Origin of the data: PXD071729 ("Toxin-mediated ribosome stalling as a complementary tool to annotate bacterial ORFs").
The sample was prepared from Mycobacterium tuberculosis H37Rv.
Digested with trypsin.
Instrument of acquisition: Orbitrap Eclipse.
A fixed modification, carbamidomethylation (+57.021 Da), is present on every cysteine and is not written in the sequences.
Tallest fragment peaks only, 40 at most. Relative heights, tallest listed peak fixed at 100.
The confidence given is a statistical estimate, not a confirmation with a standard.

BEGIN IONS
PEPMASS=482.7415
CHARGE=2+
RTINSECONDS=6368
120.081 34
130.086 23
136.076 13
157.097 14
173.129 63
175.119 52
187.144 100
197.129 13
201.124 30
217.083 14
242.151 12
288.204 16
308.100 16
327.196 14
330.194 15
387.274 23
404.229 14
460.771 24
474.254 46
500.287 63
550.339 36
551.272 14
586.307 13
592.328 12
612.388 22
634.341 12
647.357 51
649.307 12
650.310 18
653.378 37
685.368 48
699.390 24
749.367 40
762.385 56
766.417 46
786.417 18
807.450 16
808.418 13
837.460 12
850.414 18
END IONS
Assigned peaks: 175.119 is y(1), 500.287 is y(4), 647.357 is y(5), 762.385 is y(6), 120.081 is immonium F
Possible peptides:
* TTDFPVER - 0.98
Theoretical neutral mass: 963.4662 Da; Organism: Mycobacterium tuberculosis; Cleavage: one end was not made by the enzyme